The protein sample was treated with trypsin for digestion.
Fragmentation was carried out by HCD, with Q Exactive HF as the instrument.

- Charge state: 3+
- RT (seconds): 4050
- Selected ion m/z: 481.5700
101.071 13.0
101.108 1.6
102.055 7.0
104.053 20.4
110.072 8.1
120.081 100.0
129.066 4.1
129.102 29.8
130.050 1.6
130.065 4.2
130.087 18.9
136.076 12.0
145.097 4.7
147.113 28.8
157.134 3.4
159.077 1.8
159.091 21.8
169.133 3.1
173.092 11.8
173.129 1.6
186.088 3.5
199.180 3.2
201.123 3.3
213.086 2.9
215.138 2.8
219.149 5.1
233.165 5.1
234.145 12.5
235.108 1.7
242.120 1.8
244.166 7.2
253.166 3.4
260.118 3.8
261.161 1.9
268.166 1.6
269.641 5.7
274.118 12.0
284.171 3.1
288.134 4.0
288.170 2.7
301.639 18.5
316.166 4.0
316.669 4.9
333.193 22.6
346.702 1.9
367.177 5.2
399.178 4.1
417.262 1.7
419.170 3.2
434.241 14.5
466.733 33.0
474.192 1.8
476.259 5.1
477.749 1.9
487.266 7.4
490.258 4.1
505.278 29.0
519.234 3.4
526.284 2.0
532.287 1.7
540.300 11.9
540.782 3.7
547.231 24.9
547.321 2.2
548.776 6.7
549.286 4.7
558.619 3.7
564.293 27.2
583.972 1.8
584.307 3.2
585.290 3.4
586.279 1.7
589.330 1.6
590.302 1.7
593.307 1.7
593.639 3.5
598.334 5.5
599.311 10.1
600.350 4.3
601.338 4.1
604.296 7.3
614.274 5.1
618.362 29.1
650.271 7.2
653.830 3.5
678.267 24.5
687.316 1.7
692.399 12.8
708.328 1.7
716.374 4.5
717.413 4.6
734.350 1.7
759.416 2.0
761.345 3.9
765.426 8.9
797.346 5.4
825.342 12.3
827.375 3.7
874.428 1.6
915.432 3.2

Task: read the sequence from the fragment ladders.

The precursor m/z of 481.5700 at charge 3+ translates to a neutral mass of 1441.688 Da.

y series (read from the C-terminus; start 19.018, water plus a proton):
y1 147.113: +128.095 = K
y2 333.193: +186.080 = W
y3 434.241: +101.048 = T
y4 505.278: +71.037 = A
y5 618.362: +113.084 = L/I
y6 765.426: +147.064 = F
Between the last y ion and the whole peptide (MH+): 677.27 = a gap, left open

Series: b; read from: N-terminus; start: a proton (1.007):
b? 419.170: +418.163 = a gap, left open
b? 547.231: +128.061 = Q
b? 678.267: +131.036 = M
b? 825.342: +147.075 = F

These singly charged ions give only part of the sequence: [gap 418.163]QMFLATWK. Read L as L or I.

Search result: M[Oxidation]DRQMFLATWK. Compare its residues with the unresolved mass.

M[Oxidation]DR accounts for the 418.163 gap (calc. 418.163).
Total: 1441.685 Da calculated, 1441.688 Da from the precursor.

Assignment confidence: 99%
Annotation: 120.08 = Imm-F, 129.10 = y1-H2O, 618.36 = y5, 505.28 = y4, 147.11 = y1, 547.23 = b4, 678.27 = b5, 333.19 = y2, 159.09 = Imm-W, 104.05 = Imm-M, 130.09 = y1-NH3, 434.24 = y3, 101.07 = Imm-Q, 825.34 = b6, 274.12 = b4^2+, 173.09 = internal AT, 765.43 = y6, 487.27 = y4-H2O, 650.27 = a5, 797.35 = a6, 233.17 = internal FL-CO, 614.27 = b5-CH4SO, 145.10 = internal AT-CO, 600.35 = y5-H2O, 601.34 = y5-NH3, 288.13 = internal TW, 316.17 = y2-NH3, 761.35 = b6-CH4SO, 519.23 = a4, 419.17 = b3, 261.16 = internal FL, 874.43 = b7-CH4SO, 101.11 = Imm-K